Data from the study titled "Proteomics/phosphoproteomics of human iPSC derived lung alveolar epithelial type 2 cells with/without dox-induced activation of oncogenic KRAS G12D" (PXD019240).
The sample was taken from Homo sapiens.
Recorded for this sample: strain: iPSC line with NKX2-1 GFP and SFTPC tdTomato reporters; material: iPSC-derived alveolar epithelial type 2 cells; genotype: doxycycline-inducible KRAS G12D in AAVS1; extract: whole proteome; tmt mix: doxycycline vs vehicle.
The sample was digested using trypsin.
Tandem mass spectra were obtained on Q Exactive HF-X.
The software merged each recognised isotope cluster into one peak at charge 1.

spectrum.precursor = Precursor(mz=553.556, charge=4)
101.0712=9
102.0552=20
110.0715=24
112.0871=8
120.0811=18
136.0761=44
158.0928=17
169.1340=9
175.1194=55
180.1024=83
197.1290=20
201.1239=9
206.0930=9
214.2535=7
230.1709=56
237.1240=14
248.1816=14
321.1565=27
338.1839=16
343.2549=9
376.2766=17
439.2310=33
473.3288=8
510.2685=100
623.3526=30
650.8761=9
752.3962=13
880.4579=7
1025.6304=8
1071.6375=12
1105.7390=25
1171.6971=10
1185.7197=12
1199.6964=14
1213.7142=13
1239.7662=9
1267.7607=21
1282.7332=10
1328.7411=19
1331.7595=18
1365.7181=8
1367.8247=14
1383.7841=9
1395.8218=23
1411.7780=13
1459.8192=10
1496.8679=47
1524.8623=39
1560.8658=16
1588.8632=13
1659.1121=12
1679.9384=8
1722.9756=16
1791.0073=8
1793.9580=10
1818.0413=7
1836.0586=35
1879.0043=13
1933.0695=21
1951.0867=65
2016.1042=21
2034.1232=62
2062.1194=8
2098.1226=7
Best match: LM[+15.9949]DIK[+229.1629]SRLEQEIATYR (0.99)
Chemical formula: C93[13C]4H164N25[15N]O30S; Theoretical neutral mass: 2210.1932 Da; Share of listed intensity explained: 61%; Organism: Homo sapiens; Order taken from the database: S6-E9
Fragment annotation: 175.1194 = y1; 338.1839 = y2; 439.2310 = y3; 510.2685 = y4; 623.3526 = y5; 752.3962 = y6; 880.4579 = y7; 1365.7181 = y11; 1722.9756 = y12; 1836.0586 = y13; 1951.0867 = y14; 2098.1226 = y15; 1331.7595 = b9; 1459.8192 = b10; 1588.8632 = b11; 158.0928 = y1-NH3; 321.1565 = y2-NH3; 1818.0413 = y13-H2O; 1933.0695 = y14-H2O; 2034.1232 = y15-CH4SO; 197.1290 = b2-CH4SO; 1025.6304 = b7-CH4SO; 1267.7607 = b9-CH4SO; 1395.8218 = b10-CH4SO; 1524.8623 = b11-CH4SO; 1560.8658 = a11; 101.0712 = immonium Q; 102.0552 = immonium E; 112.0871 = immonium R-NH3; 136.0761 = immonium Y; 230.1709 = tag ion